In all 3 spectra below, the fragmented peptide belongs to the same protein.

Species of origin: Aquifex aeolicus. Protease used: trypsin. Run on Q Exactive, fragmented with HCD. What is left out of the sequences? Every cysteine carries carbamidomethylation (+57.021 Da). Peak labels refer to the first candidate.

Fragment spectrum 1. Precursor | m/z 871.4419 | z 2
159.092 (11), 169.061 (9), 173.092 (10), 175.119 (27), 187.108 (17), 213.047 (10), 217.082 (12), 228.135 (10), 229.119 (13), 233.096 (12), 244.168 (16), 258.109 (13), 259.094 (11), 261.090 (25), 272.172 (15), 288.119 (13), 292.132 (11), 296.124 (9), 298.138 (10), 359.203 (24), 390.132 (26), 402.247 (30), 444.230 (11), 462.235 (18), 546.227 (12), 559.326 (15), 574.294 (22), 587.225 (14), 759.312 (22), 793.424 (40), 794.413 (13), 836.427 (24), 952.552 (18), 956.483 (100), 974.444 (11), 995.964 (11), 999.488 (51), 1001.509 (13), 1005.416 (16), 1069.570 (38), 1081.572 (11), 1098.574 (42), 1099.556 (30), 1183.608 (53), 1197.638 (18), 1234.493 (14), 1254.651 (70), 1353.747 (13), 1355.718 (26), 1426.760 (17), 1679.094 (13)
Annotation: 956.483 = y(8), 1254.651 = y(11), 1183.608 = y(10), 793.424 = y(7), 1069.570 = y(9), 175.119 = y(1), 1355.718 = y(12), 359.203 = y(3), 462.235 = internal ANIY, 187.108 = b(2), 1426.760 = y(13), 272.172 = y(2), 559.326 = y(5), 288.119 = internal SEA, 217.082 = internal SE, 228.135 = internal NI, 298.138 = b(3)-H2O, 173.092 = internal AT
Candidates, best first:
1. VSEATANIYSFSISPR (prob. 0.99)

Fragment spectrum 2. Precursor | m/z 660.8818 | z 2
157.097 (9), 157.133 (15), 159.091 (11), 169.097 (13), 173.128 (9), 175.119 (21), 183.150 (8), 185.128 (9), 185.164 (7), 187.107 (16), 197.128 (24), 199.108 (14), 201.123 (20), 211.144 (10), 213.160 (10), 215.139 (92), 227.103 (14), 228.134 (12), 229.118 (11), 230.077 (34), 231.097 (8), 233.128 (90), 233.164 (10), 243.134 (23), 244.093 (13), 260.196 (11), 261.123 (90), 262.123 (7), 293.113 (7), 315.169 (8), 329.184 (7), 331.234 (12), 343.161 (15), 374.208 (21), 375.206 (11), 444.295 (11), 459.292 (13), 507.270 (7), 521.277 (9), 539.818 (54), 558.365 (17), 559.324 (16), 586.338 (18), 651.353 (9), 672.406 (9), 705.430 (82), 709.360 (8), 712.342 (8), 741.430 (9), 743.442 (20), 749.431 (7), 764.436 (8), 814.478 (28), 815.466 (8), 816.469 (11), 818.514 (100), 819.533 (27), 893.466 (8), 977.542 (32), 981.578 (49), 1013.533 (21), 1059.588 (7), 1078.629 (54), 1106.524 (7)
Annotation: 818.514 = y(7), 215.139 = a(2), 705.430 = y(6), 539.818 = y(9)++, 1078.629 = y(9), 981.578 = y(8), 243.134 = b(2), 374.208 = internal IPY, 558.365 = y(5), 459.292 = y(4), 331.234 = y(3), 375.206 = internal FVQ, 260.196 = y(2), 521.277 = internal PYIF
Candidates, best first:
1. EIPYIFVQALK (prob. 0.99)

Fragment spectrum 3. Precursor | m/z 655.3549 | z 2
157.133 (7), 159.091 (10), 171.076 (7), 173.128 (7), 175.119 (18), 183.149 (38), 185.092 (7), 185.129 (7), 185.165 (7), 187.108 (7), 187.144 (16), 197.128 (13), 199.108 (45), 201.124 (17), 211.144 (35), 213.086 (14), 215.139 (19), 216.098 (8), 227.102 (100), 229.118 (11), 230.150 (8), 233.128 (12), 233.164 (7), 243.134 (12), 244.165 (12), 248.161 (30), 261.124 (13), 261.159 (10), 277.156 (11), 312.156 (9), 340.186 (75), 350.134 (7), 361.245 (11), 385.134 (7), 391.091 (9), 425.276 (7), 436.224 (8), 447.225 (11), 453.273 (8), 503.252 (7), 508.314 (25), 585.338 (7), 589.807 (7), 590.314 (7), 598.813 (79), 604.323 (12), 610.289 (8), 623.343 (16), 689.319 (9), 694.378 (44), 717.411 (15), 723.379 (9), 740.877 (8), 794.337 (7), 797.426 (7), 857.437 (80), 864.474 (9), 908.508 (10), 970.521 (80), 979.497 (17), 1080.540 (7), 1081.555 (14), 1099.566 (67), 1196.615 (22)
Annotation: 227.102 = internal PE, 970.521 = y(8), 857.437 = y(7), 598.813 = y(10)++, 340.186 = b(3), 1099.566 = y(9), 199.108 = internal PE-CO, 694.378 = y(6), 183.149 = a(2), 211.144 = b(2), 248.161 = y(2), 508.314 = y(4), 1196.615 = y(10), 215.139 = internal LT, 187.144 = internal LT-CO, 623.343 = y(5), 1081.555 = y(9)-H2O, 197.128 = internal LT-H2O, 243.134 = internal EL, 277.156 = internal LY, 361.245 = y(3), 447.225 = internal ADFL, 261.159 = internal FL, 230.150 = y(2)-H2O, 453.273 = b(4), 350.134 = internal YAD, 590.314 = y(10)-H2O++ isotope, 425.276 = a(4), 503.252 = internal PELY, 233.164 = internal FL-CO, 589.807 = y(10)-H2O++
Candidates, best first:
1. LPELYADFLTK (prob. 0.99)

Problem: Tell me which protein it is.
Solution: Uncharacterized protein aq_372 (aq_372, O66695).

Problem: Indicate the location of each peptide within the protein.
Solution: LPELYADFLTK (50-60), VSEATANIYSFSISPR (315-330), EIPYIFVQALK (485-495).

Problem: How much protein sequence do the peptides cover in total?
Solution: The peptides include 38 of the 531 residues of the protein (7%).